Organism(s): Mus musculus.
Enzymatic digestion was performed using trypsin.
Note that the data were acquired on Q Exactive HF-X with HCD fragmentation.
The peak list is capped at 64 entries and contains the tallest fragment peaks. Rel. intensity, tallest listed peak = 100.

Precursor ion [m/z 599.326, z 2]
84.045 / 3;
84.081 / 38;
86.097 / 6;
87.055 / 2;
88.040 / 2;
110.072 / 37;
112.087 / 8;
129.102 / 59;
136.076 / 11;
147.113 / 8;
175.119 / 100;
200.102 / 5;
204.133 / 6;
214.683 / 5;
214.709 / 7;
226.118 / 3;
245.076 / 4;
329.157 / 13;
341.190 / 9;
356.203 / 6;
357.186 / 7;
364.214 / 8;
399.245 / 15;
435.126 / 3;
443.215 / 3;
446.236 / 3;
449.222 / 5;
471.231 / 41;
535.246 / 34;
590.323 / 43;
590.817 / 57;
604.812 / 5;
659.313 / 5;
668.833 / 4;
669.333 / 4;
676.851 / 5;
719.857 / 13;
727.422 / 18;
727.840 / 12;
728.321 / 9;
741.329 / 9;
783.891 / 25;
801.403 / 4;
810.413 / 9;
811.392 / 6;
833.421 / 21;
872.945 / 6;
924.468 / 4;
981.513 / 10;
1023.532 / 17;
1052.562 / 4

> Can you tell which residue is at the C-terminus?
The residue is arginine (R).

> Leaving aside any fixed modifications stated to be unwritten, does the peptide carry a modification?
The answer is no.

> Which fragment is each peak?
y1 +R 175.119
y6 727.422
y6 2+ 364.214
b2 +AQ 200.102
b3 +R 356.203
b4 +D 471.231
b6 2+ +PL 341.190
b7 +E 810.413
b9 +GR 1023.532
p-H2O 2+ 590.323
p-NH3 2+ 590.817
Imm-E-H2O 84.045
Imm-L/I 86.097
Imm-D 88.040
Imm-R-NH3 112.087

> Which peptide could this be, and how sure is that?
AQRDPLEGRR 0.98

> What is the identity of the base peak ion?
m/z 175.119 corresponds to y1, i.e. the last residue (R), charge 1+.

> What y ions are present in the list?
y1 and y6.